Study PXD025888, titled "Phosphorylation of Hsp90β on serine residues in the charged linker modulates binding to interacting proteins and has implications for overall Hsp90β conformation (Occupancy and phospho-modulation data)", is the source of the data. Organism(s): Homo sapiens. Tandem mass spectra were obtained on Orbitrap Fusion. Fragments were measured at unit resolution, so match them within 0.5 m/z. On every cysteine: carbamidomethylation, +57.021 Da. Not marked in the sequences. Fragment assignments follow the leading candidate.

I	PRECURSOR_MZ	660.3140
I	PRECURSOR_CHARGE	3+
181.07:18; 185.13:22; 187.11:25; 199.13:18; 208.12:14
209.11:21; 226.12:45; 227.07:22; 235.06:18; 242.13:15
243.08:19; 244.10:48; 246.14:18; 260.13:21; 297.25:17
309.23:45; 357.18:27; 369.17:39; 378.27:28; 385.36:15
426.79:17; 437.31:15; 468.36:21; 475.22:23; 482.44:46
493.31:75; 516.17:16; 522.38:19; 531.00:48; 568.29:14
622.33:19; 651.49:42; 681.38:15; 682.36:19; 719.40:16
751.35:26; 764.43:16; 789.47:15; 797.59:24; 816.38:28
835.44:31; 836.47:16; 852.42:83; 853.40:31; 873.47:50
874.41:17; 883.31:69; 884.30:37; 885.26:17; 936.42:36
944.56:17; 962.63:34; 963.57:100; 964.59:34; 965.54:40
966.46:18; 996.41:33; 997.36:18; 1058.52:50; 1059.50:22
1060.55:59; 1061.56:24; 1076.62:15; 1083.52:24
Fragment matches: 242.13 = y(2) +SK[Label:13C(6)15N(2)]; 378.27 = y(3) +K[Label:13C(6)15N(2)]; 493.31 = y(4) +D; 622.33 = y(5) +E; 751.35 = y(6) +E; 852.42 = y(7) +T; 426.79 = y(7)++; 965.54 = y(8) +I; 797.59 = y(14)++; 226.12 = b(2) +QP; 835.44 = y(7)-NH3; 208.12 = b(2)-H2O; 209.11 = b(2)-NH3; 369.17 = b(3)-NH3; 836.47 = y(7)-NH3 isotope; 853.40 = y(7) isotope; 966.46 = y(8) isotope
Assignment: QPCPSESDIITEEDK[Label:13C(6)15N(2)]SK[Label:13C(6)15N(2)], probability 0.99
Modifications: a heavy SILAC label on K15 and a heavy SILAC label on K17 | Formula: C68[13C]12H131N17[15N]4O34S | Calculated monoisotopic mass: 1977.9172 Da | Precursor mass error: +1.5 ppm | Matched intensity: 29% | Species: Homo sapiens | Neutral mass: 1977.920 Da